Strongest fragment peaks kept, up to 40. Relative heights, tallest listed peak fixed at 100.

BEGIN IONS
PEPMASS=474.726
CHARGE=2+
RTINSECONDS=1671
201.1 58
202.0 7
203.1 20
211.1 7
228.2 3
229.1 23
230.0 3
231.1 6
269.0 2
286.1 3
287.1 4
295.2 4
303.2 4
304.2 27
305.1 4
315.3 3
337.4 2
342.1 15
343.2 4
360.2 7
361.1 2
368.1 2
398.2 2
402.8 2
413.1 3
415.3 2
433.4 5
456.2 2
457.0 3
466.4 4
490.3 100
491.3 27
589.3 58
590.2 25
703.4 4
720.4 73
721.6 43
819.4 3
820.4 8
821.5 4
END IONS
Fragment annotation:
- y2 +ER, 304.2
- y3 +E, 433.4
- y4 +G, 490.3
- y5 +V, 589.3
- y5^2+, 295.2
- y6 +M, 720.4
- y7 +V, 819.4
- b2 +EV, 229.1
- b3 +M, 360.2
- y2-NH3, 287.1
- y3-H2O, 415.3
- b2-H2O, 211.1
- b3-H2O, 342.1
- a2, 201.1
- b3 isotope, 361.1
- y4 isotope, 491.3
- y5 isotope, 590.2
- y6 isotope, 721.6
Call: EVMVGEER - secure
Modified residues: none
Formula: C38H65N11O15S
Bond coverage: 6 of 7
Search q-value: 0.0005
Measured neutral mass: 947.437 Da
Stretches of unproven order: E7-R8

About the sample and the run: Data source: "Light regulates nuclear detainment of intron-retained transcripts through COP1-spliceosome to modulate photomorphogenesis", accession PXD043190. Taxon: Arabidopsis thaliana. Digestion protease: trypsin. Instrument: Orbitrap Fusion (fragmentation by HCD). Low-resolution MS/MS; allow 0.5 m/z on fragment masses.